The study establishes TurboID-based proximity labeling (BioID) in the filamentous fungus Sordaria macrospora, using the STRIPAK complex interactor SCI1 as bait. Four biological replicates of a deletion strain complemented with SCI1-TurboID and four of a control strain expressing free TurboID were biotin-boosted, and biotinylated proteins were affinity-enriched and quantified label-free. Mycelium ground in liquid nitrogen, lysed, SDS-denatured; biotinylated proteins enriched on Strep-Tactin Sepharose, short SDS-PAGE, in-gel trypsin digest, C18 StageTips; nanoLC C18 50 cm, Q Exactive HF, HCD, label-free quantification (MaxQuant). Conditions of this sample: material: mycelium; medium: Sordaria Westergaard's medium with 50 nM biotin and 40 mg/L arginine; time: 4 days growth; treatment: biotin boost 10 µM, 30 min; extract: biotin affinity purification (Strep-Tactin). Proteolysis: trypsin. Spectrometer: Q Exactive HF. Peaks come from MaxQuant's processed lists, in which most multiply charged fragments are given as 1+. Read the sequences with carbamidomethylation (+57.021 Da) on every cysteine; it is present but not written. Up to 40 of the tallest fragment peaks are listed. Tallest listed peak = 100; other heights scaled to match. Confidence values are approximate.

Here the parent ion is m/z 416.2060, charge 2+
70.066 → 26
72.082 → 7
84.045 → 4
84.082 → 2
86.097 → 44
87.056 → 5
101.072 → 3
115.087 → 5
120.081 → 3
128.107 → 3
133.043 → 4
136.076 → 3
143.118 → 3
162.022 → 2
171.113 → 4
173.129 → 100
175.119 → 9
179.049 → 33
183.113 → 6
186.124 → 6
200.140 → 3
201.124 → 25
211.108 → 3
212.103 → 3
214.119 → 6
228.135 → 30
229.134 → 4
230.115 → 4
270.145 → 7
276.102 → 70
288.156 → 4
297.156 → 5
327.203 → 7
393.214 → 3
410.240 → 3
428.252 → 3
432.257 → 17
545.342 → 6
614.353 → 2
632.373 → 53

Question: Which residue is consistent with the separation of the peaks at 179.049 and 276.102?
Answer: The residue matching the gap of 97.053 is proline (P), residue mass 97.053.

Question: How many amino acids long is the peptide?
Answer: Number of residues: 7.

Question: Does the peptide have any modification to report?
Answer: No reportable modification.

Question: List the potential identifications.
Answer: INVTQPC
ID confidence: 0.98
Other possibilities: none found

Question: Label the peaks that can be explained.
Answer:
* 70.066 = Imm-P
* 72.082 = Imm-V
* 84.045 = Imm-Q-17
* 86.097 = Imm-L/I
* 87.056 = Imm-N
* 101.072 = Imm-Q
* 133.043 = Imm-C(cam)
* 173.129 = int. VT-28
* 179.049 = y(1)
* 183.113 = int. VT-18
* 186.124 = int. NV-28
* 200.140 = a(2)
* 201.124 = int. VT
* 211.108 = b(2)-17
* 212.103 = int. TQ-18
* 214.119 = int. NV
* 228.135 = b(2)
* 230.115 = int. TQ
* 276.102 = y(2)
* 327.203 = b(3)
* 410.240 = b(4)-18
* 428.252 = b(4)

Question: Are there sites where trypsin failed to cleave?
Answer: None.

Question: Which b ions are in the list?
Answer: b2, b3 and b4.

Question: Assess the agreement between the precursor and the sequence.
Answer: The mass error is +2.2 ppm, as the calculated m/z is 416.2051.

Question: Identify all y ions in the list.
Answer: y1 and y2.